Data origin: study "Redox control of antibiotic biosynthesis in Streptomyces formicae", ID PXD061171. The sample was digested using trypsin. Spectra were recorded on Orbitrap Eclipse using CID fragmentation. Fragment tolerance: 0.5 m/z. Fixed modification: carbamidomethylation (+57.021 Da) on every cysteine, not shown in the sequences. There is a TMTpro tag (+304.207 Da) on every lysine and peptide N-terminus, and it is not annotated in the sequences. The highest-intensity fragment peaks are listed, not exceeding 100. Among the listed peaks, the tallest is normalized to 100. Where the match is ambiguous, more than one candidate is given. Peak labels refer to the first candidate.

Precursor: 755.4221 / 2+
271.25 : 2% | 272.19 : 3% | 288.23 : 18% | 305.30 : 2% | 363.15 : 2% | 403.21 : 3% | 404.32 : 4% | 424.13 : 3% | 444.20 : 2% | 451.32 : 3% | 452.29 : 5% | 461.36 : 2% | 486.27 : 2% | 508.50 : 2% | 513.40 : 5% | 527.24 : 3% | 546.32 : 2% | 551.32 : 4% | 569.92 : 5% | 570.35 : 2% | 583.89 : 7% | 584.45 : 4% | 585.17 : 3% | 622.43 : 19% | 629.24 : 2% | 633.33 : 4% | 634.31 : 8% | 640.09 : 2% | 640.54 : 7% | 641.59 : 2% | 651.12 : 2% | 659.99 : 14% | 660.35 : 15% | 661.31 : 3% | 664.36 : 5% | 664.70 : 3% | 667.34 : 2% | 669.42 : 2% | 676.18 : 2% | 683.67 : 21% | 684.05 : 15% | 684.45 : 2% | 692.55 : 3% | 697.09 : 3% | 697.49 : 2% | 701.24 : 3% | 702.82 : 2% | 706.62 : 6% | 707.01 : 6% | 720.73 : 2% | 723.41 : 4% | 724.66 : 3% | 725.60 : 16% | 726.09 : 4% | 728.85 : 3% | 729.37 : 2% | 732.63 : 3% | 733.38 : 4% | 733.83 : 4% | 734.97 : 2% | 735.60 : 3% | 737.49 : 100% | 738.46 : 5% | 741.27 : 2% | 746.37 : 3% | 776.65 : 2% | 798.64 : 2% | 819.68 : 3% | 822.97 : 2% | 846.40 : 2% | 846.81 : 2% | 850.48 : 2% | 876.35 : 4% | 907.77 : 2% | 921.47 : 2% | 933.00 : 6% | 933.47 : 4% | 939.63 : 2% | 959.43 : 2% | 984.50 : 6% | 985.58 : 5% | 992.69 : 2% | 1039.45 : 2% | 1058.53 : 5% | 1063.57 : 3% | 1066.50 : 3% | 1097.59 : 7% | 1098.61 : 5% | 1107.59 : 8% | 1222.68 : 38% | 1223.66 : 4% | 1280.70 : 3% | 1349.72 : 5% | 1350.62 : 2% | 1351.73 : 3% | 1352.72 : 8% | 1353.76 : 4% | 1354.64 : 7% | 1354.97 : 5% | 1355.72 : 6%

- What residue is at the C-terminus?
  Arginine, i.e. R.

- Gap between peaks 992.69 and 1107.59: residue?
  They sit 114.90 apart, and that matches aspartate (D) (residue mass 115.03).

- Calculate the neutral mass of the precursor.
  (m/z − 1.00728) × 2 = 1508.830 Da.

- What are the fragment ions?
  m/z 288.23: y2 +IR
m/z 403.21: y3 +D
m/z 660.35: y6 +AAD
m/z 959.43: y8 +LW
m/z 1058.53: y9 +V
m/z 452.29: b1 +F
m/z 551.32: b2 +V
m/z 664.36: b3 +L
m/z 850.48: b4 +W
m/z 992.69: b6 +AA
m/z 1107.59: b7 +D
m/z 1222.68: b8 +D
m/z 271.25: y2-NH3
m/z 661.31: y6 M+1
m/z 1223.66: b8 M+1

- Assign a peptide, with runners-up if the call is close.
  FVLWAADDIR, probability 0.99